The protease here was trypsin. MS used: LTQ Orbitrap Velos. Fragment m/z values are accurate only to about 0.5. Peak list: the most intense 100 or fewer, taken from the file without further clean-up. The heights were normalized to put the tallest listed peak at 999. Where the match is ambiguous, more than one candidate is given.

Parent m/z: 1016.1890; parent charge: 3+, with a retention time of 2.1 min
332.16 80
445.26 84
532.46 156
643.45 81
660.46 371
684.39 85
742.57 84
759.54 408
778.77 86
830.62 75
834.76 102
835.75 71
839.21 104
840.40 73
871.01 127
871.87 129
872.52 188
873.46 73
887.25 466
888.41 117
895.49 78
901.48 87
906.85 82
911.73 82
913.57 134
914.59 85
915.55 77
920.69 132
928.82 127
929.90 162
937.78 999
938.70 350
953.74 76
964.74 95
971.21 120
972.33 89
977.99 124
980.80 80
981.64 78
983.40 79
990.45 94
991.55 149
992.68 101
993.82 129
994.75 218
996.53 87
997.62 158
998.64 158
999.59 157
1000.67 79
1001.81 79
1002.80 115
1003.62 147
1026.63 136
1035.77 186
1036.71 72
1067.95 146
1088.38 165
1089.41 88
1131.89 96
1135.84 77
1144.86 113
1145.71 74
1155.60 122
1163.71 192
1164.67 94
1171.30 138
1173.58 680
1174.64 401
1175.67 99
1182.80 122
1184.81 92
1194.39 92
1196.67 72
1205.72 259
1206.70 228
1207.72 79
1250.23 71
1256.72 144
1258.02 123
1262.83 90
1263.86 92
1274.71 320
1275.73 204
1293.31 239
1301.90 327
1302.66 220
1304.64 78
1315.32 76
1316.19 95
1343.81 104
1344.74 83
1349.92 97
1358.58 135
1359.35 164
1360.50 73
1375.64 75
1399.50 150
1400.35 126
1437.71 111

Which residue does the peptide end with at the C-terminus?
Arginine (R).

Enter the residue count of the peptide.
It contains 27 residues.

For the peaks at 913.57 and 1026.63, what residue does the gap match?
They sit 113.06 apart, and that matches leucine or isoleucine (L/I) (residue mass 113.08).

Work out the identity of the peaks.
332.16 = b3, 445.26 = b4, 532.46 = y5, 643.45 = y6-NH3, 660.46 = y6, 684.39 = b7, 759.54 = y7, 872.52 = y8, 873.46 = y8 isotope, 887.25 = y15++, 895.49 = b9-H2O, 913.57 = b9, 914.59 = b9 isotope, 937.78 = y16++, 1026.63 = b10, 1035.77 = y9, 1036.71 = y9 isotope, 1067.95 = y18++, 1088.38 = b19++, 1131.89 = y19++, 1135.84 = b20-H2O++, 1144.86 = b20++, 1155.60 = b11-H2O, 1163.71 = y10, 1164.67 = y10 isotope, 1173.58 = b11, 1174.64 = b11 isotope, 1194.39 = b21++, 1256.72 = b12-H2O, 1262.83 = y11, 1274.71 = b12, 1275.73 = b12 isotope, 1301.90 = y23++, 1315.32 = b23++, 1358.58 = y24++ or b24++, 1399.50 = b25-H2O++

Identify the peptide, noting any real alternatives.
#1 SEDIPAATQLFTPNWIVQYLVQNSVGR (very high, 99%)

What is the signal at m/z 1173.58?
The ion observed at m/z 1173.58 is b11. It represents the first 11 residues (SEDIPAATQLF), charge 1+.

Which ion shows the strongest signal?
The ion observed at m/z 937.78 is y16++. It represents the last 16 residues (TPNWIVQYLVQNSVGR), charge 2+.

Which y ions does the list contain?
y5, y6, y7, y8, y9, y10, y11, y15, y16, y18, y19 and y23.

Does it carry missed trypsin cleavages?
No missed sites.